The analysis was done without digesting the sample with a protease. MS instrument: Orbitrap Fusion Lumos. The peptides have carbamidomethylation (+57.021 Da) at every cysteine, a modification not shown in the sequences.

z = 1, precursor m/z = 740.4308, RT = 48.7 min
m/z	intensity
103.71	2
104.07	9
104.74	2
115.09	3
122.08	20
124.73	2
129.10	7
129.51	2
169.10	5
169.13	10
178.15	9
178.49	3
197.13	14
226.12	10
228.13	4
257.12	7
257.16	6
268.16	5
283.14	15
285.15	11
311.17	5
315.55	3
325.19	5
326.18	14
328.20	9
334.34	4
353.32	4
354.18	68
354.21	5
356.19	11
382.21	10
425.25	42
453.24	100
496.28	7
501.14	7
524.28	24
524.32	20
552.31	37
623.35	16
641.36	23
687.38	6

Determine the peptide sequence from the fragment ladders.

A precursor at m/z 740.4308 with charge 1+ means a neutral mass of 739.424 Da.

Beginning at a proton (1.007), read the b ions from the N-terminus:
b2 197.13: +196.12 = a gap that fits P + V (order open)
b3 268.16: +71.03 = A
b4 325.19: +57.03 = G
b5 382.21: +57.02 = G
b6 453.24: +71.03 = A
b7 552.31: +99.07 = V
b8 623.35: +71.04 = A
Subtracting water and the last b ion from MH+: 99.07 = V

So far the sequence reads {196.12}AGGAVAV, with masses in place of the unread parts.

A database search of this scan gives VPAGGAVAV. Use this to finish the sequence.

- VP: calculated 196.121, observed 196.12
The whole peptide comes to 739.423 Da, against 739.424 measured.

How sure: firm, 99%
Interpreted peaks: {"a2": 169.13, "b2": 197.13, "int(PAG)": 226.12, "int(GAV)": 228.13, "int(AGGA)": 257.12, "b3": 268.16, "int(PAGG)": 283.14, "int(GGAV)": 285.15, "b4": 325.19, "int(PAGGA)": 354.18, "a5": 354.21, "b5": 382.21, "a6": 425.25, "b6": 453.24, "a7": 524.32, "b7": 552.31, "b8": 623.35, "y8": 641.36}